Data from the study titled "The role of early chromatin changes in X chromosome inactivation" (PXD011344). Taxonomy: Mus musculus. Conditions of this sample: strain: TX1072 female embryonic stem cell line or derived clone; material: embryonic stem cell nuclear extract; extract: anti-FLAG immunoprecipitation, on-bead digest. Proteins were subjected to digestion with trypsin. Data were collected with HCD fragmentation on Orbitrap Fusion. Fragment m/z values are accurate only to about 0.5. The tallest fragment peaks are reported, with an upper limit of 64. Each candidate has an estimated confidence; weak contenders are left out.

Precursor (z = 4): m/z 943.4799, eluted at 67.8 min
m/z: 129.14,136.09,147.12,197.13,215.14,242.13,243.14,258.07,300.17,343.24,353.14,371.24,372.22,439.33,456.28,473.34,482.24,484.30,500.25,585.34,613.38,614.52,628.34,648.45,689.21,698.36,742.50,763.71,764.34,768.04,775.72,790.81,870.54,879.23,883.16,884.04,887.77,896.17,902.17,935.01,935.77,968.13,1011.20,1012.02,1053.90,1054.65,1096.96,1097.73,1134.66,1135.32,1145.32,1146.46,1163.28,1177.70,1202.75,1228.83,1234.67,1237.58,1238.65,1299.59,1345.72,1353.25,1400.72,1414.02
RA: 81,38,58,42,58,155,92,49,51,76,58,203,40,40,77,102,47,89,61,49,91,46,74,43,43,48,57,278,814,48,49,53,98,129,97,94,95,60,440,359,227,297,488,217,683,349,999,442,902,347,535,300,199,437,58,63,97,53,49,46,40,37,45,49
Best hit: AGLELEQEVVGLEDPRHFAREEAIHPSLGEESVK - very strong, 99%
Modifications: none | Molecular formula: C164H260N46O56 | Monoisotopic mass: 3769.8911 Da | Precursor error: -0.2 ppm | Share of listed intensity explained: 54% | Bond coverage: 15 of 33 | From protein: Nestin (Nes, Q6P5H2) | Residues: 1354-1387 | Protein's organism: Mus musculus | Precursor neutral mass: 3769.890 Da
Marked peaks:
147.12 y1 +K
648.45 y6
473.34 y9++ +PSL
698.36 y13++
1145.32 y20++
1202.75 y21++ +D
883.16 y23+++ +LE
902.17 y24+++ +G
935.01 y25+++ +V
968.13 y26+++ +V
1053.90 y28+++ +QE
1134.66 y30+++ +LE
129.14 b2 +AG
242.13 b3 +L
371.24 b4 +E
484.30 b5 +L
613.38 b6 +E
870.54 b8 +QE
1414.02 b25++
353.14 b4-H2O
343.24 a4
456.28 a5
585.34 a6
1096.96 y19++ or y29+++
1177.70 y31+++ or y11-H2O
372.22 b4 iso1
614.52 b6 iso1